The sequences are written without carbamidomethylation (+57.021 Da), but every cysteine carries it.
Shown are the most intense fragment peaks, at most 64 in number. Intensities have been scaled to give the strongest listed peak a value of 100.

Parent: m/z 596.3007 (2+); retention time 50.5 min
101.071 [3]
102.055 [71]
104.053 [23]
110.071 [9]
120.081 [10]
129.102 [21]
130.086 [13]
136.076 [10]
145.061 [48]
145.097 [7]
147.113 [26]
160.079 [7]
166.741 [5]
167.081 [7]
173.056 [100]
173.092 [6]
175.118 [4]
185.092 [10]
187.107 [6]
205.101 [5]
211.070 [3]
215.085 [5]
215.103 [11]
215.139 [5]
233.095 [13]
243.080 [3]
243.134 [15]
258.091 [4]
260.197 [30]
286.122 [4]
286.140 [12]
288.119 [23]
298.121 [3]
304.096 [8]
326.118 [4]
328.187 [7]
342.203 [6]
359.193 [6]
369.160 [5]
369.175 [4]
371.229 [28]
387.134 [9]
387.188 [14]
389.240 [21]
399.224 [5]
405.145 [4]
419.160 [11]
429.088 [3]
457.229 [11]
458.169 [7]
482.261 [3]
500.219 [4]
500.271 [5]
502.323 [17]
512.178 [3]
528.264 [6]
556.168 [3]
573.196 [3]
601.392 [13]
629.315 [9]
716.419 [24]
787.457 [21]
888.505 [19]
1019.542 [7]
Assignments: {"147.113": "y1 +K", "260.197": "y2 +L", "389.240": "y3 +E", "502.323": "y4 +I", "601.392": "y5 +V", "716.419": "y6 +D", "787.457": "y7 +A", "888.505": "y8 +T", "1019.542": "y9 +M", "173.056": "b1 +[Carbamyl]-E", "304.096": "b2 +M", "405.145": "b3 +T", "129.102": "y1-18", "130.086": "y1-17", "371.229": "y3-18", "387.134": "b3-18", "458.169": "b4-18", "573.196": "b5-18", "145.061": "a1", "145.097": "internal-TA-28", "173.092": "internal-TA", "187.107": "internal-DV-28", "205.101": "internal-MT-28", "215.085": "internal-MT-18", "215.103": "internal-DV", "215.139": "internal-IE-28", "233.095": "internal-MT", "243.134": "internal-IE", "286.140": "internal-ADV", "288.119": "internal-TAD", "328.187": "internal-DVI", "342.203": "internal-VIE", "387.188": "internal-TADV", "399.224": "internal-ADVI", "419.160": "internal-MTAD", "457.229": "internal-DVIE", "102.055": "Imm-E", "104.053": "Imm-M"}
Best candidate: [Carbamyl]-EMTADVIELK
Match confidence: secure, 99%
Chemical formula: C50H86N12O19S | Intensity explained: 83% | Bond coverage: 9 of 9 | Protein: Isoleucine--tRNA ligase, mitochondrial (IARS2, Q9NSE4) | Residues: 948-957 | Organism: Homo sapiens | Observed mass: 1190.587 Da | Order not fixed by the main ion series: none

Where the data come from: Biological source: Homo sapiens. Conditions of this sample: clinical group: histologically normal; time: adult; material: CD4+ T cells; extract: basic reversed-phase peptide fractionation; method: basic reversed-phase fractionation, LTQ Orbitrap Velos; fraction: 19. Protease used: trypsin. Fragmentation technique: HCD.